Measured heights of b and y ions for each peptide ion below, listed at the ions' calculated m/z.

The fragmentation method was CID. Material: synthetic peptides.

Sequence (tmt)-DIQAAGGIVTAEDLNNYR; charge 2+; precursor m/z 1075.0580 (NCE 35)
338.18 2 y2
345.20 27 b1
452.23 3 y3
458.28 21 b2
566.27 8 y4
586.34 43 b3
654.33 2 y11^2
657.38 50 b4
679.35 100 y5
728.41 45 b5
785.44 21 b6
794.38 32 y6
842.46 44 b7
902.96 1 y17^2
923.42 14 y7
955.54 63 b8
994.46 21 y8
1054.61 50 b9
1095.51 39 y9
1155.66 15 b10
1194.57 39 y10
1226.69 6 b11
1307.66 10 y11
1355.74 22 b12
1364.68 19 y12
1421.70 60 y13
1470.76 68 b13
1492.74 41 y14
1563.78 33 y15
1583.85 6 b14
1691.83 15 y16
1697.89 7 b15
1804.92 16 y17
1811.93 2 b16
1975.00 9 b17

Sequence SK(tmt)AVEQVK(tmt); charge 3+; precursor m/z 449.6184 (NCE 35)
258.67 2 b3^2
302.21 12 y3^2
308.21 8 b4^2
366.73 16 y4^2
372.73 16 b5^2
376.28 99 y1
416.26 5 y5^2
436.76 46 b6^2
445.30 3 b2
475.34 32 y2
486.29 100 b7^2
516.33 16 b3
603.40 18 y3
615.40 25 b4
732.45 12 y4
744.45 7 b5

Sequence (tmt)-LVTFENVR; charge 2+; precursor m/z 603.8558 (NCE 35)
175.12 13 y1
274.19 4 y2
343.25 61 b1
388.23 52 y3
442.32 43 b2
517.27 9 y4
543.37 39 b3
664.34 17 y5
690.44 30 b4
765.39 65 y6
819.48 96 b5
864.46 100 y7
933.52 74 b6
1032.59 52 b7

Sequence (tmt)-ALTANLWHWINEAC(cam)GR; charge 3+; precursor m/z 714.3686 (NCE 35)
296.63 8 y5^2
301.21 3 b1
392.17 3 y3
410.19 1 y7^2
414.29 5 b2
463.21 16 y4
503.23 4 y8^2
515.34 7 b3
568.82 73 b8^2
571.76 66 y9^2
586.38 19 b4
592.25 14 y5
661.86 71 b9^2
664.80 16 y10^2
700.42 91 b5
706.29 35 y6
718.41 2 b10^2
721.34 2 y11^2
775.43 15 b11^2
778.36 7 y12^2
813.50 77 b6
819.38 80 y7
839.95 13 b12^2
864.41 7 y14^2
875.47 13 b13^2
920.95 8 y15^2
955.48 13 b14^2
983.99 3 b15^2
999.58 77 b7
1005.46 100 y8
1136.64 7 b8
1142.52 27 y9
1328.60 3 y10

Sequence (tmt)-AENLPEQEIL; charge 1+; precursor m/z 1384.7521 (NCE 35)
430.25 8 b2
544.29 30 b3
657.38 67 b4
728.38 7 y6
754.43 3 b5
841.47 3 y7
883.47 24 b6
1011.53 26 b7
1140.57 90 b8
1253.66 100 b9

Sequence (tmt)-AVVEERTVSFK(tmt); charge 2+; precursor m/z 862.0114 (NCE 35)
301.21 12 b1
376.28 35 y1
400.28 16 b2
483.80 10 y6^2
499.34 10 b3
523.34 100 y2
548.32 20 y7^2
600.84 6 b9^2
610.38 20 y3
628.39 25 b4
662.38 4 y9^2
674.38 12 b10^2
709.44 8 y4
711.91 6 y10^2
757.43 24 b5
810.49 22 y5
913.53 8 b6
966.59 18 y6
1014.58 6 b7
1095.64 29 y7
1113.65 8 b8
1200.68 18 b9
1224.68 10 y8
1323.75 16 y9
1347.75 16 b10
1422.82 8 y10

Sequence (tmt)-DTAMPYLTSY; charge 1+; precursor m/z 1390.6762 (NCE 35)
446.24 8 b2
517.28 35 b3
648.32 100 b4
743.36 12 y6
745.38 7 b5
874.40 6 y7
908.44 51 b6
1021.52 74 b7
1046.49 1 y9
1122.57 50 b8
1209.60 35 b9

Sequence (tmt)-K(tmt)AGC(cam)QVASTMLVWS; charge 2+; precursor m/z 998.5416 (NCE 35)
587.43 8 b1
630.86 4 b8^2
658.47 1 b2
681.38 17 b9^2
746.90 39 b10^2
803.45 92 b11^2
852.98 100 b12^2
946.02 10 b13^2
1003.58 1 b5
1102.64 4 b6
1173.68 4 b7
1260.71 2 b8
1361.76 1 b9
1492.80 1 b10
1605.89 1 b11
1704.95 1 b12

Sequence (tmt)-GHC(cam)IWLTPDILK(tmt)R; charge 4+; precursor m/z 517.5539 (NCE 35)
175.12 3 y1
212.63 1 b2^2
287.19 1 b1
292.64 20 b3^2
324.21 1 y6^3
349.19 17 b4^2
379.78 28 y4^2
424.25 13 b2
442.23 14 b5^2
457.62 3 y9^3
485.82 15 y6^2
495.31 6 y10^3
498.77 9 b6^2
532.38 3 y2
536.34 23 y7^2
549.29 6 b7^2
584.28 11 b3
592.88 43 y8^2
594.34 11 y12^3
597.82 2 b8^2
631.70 10 b12^3
655.33 12 b9^2
685.92 100 y9^2
697.37 31 b4
711.87 1 b10^2
742.46 8 y10^2
822.48 1 y11^2

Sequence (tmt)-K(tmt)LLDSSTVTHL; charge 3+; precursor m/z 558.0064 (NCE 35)
269.16 10 y2
294.22 1 b1^2
350.76 2 b2^2
370.21 6 y3
407.30 4 b3^2
464.82 31 b4^2
469.28 1 y4
508.33 34 b5^2
543.30 13 y10^2
551.85 22 b6^2
587.43 1 b1
602.37 23 b7^2
651.91 41 b8^2
657.36 1 y6
702.43 100 b9^2
744.39 5 y7
770.96 5 b10^2
859.42 1 y8

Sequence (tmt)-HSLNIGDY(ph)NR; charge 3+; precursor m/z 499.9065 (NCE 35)
175.12 3 y1
227.63 6 b2^2
284.18 6 b3^2
289.16 3 y2
324.11 2 y4^2
341.20 99 b4^2
352.62 10 y5^2
367.23 7 b1
397.74 39 b5^2
409.17 18 y6^2
426.25 16 b6^2
454.26 12 b2
466.19 21 y7^2
483.76 17 b7^2
522.73 1 y8^2
532.19 13 y3
566.25 2 y9^2
567.35 27 b3
605.28 2 b8^2
647.22 22 y4
662.30 4 b9^2
681.39 27 b4
704.24 100 y5
794.47 5 b5
817.32 10 y6
931.37 7 y7